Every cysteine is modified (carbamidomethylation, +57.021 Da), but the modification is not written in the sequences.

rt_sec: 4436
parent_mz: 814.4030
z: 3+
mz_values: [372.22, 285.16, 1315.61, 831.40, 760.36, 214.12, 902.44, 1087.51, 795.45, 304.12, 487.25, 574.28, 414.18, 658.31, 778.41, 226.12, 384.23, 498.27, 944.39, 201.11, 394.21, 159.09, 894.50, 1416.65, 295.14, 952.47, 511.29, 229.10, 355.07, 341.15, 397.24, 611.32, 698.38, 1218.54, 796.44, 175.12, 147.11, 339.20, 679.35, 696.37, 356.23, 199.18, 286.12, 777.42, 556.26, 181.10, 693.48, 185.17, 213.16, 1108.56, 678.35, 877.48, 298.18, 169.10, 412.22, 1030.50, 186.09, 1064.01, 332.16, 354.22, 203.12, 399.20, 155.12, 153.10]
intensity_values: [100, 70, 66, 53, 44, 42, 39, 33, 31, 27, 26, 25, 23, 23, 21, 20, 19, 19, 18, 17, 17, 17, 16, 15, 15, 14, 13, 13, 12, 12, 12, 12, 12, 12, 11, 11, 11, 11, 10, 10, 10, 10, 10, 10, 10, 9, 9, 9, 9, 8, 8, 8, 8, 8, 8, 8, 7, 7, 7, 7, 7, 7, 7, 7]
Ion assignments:
147.11,y1+ +K
372.22,y3+ +PQ
487.25,y4+ +D
574.28,y5+ +S
760.36,y6+ +W
831.40,y7+ +A
902.44,y8+ +A
1030.50,y9+ +Q
1087.51,y10+ +G
1218.54,y11+ +M
1315.61,y12+ +P
658.31,y12++
1416.65,y13+ +T
214.12,b2+ +VN
285.16,b3+ +A
384.23,b4+ +V
498.27,b5+ +N
696.37,b7+ +PT
795.45,b8+ +V
894.50,b9+ +V
354.22,y3-H2O+
678.35,b7-H2O+
679.35,b7-NH3+
777.42,b8-H2O+
778.41,b8-NH3+
877.48,b9-NH3+
356.23,a4+
186.09,NA internal
201.11,PM-CO internal
226.12,PQ internal
229.10,PM internal
286.12,PMG internal
298.18,PTV internal
332.16,VMT internal
341.15,DPQ internal
397.24,PTVV internal
399.20,NAVN internal
412.22,VNPT internal
414.18,PMGQ internal
556.26,PMGQAA internal
159.09,immonium W
Call: VNAVNPTVVMTPMGQAAWSDPQK (high, 99%)
Modified residues: none
Formula: C106H169N29O33S2
Explained intensity: 77%
Backbone bonds with an ion: 19 of 22
From protein: L-xylulose reductase (DCXR, Q1JP75)
Taxon: Bos taurus
Observed mass: 2440.187 Da
Stretches of unproven order: V1-N2, P6-T7, P21-Q22

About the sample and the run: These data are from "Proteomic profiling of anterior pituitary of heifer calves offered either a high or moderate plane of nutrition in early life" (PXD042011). The sample comes from Bos taurus. Recorded for this sample: material: anterior pituitary; treatment: high plane of nutrition; time: 21 weeks of age. Digestion protease: trypsin. The spectra come from Q Exactive HF, and fragmentation was by HCD.